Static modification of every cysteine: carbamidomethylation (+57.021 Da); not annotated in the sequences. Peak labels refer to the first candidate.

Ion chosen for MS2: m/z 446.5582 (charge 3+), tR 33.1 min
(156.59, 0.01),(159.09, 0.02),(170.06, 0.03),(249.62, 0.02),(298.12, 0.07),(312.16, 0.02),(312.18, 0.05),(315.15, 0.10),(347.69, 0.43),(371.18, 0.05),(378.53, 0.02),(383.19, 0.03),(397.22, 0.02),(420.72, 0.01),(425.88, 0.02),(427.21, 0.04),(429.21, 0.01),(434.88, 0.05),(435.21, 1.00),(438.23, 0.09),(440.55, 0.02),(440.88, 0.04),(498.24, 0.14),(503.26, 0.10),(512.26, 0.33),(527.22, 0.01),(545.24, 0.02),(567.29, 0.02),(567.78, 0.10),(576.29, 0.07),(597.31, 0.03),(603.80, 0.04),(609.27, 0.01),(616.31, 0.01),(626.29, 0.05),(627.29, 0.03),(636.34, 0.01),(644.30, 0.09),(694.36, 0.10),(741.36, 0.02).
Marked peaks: y2++ = 156.59, W immonium = 159.09, y4++ = 249.62, b2-NH3 = 298.12, y2 = 312.18, b2 = 315.15, y6++ = 347.69, int. PVAD = 383.19, y7++ = 397.22, y3 = 427.21, parent-H2O+++ = 440.55, parent-NH3+++ = 440.88, y4 = 498.24, y9-H2O++ = 503.26, y9++ = 512.26, b4-H2O = 527.22, b4 = 545.24, y10-H2O++ = 567.29, y10-NH3++ = 567.78, y10++ = 576.29, y5 = 597.31, a5 = 616.31, b5-H2O = 626.29, b5 = 644.30, y6 = 694.36, b6 = 741.36
Candidate sequences:
#1 WQETVPVADHR: confident
Mods: none
Chemical formula: C59H88N18O18
Calculated mass: 1336.6524 Da
Mass error: +0.3 ppm
Bond coverage: 8 of 10
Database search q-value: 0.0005
Neutral mass: 1336.653 Da

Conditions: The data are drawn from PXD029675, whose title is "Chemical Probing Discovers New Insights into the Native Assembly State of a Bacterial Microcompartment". The origin of the sample is Salmonella enterica subsp. enterica serovar Typhimurium str. LT2. Sample conditions: strain: LT2; treatment: DSSO cross-linker. Peptides were produced with trypsin as the protease. Mass spectrometer: Orbitrap Fusion Lumos. Fragmentation method: CID.